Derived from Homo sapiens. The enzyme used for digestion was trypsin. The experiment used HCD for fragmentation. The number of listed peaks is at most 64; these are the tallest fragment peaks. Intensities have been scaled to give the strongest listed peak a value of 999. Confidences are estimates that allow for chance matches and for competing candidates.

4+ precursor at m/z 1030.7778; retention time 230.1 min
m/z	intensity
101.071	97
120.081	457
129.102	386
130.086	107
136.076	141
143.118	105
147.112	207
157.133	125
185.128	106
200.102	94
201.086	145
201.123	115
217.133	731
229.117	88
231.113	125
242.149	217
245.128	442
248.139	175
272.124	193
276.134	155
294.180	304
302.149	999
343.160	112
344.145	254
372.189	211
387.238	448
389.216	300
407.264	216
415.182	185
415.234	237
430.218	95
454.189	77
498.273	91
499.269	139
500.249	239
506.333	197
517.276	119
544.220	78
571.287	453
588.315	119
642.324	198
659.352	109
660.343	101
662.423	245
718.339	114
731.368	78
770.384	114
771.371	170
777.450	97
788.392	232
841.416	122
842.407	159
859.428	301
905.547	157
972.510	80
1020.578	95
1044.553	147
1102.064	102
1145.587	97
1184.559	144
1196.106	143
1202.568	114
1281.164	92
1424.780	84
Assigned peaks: y1+ = 147.112, y2+ = 294.180, y3+ = 407.264, y4+ = 506.333, y6+ = 662.423, y7+ = 777.450, y8+ = 905.547, y9+ = 1020.578, y12+ = 1424.780, y18++ = 1044.553, y19++ = 1102.064, y20++ = 1145.587, y21++ = 1196.106, y23++ = 1281.164, b2+ = 276.134, b3+ = 389.216, b4+ = 517.276, b5+ = 588.315, b6+ = 659.352, b7+ = 788.392, b8+ = 859.428, b9+ = 972.510, b11+ = 1202.568, y1-H2O+ = 129.102, y1-NH3+ = 130.086, b3-NH3+ = 372.189, b4-H2O+ = 499.269, b4-NH3+ = 500.249, b5-NH3+ = 571.287, b6-NH3+ = 642.324, b7-H2O+ = 770.384, b7-NH3+ = 771.371, b8-H2O+ = 841.416, b8-NH3+ = 842.407, b11-H2O+ = 1184.559, a1+ = 101.071, a2+ = 248.139, int. AI-CO = 157.133, int. AI = 185.128, int. QA = 200.102, int. AE = 201.086, int. ID-CO = 201.123, int. PF-CO = 217.133, int. ID = 229.117, int. LQ = 242.149, int. PF = 245.128, int. AAE = 272.124, int. PFG = 302.149, int. AAEA = 343.160, int. IDD = 344.145, int. AIDD = 415.182, int. IPFG = 415.234, immonium F = 120.081, immonium Y = 136.076
ID: QFLQAAEAIDDIPFGITSN[Deamidated]SDVFSKYQLDKDGVVLFK
Probability correct: 0.99
Modified residues: deamidation on N19
Theoretical neutral mass: 4119.0728 Da
Error: +2.2 ppm
Explained intensity: 89%
Cleavages seen: 23 of 36
Measured neutral mass: 4119.082 Da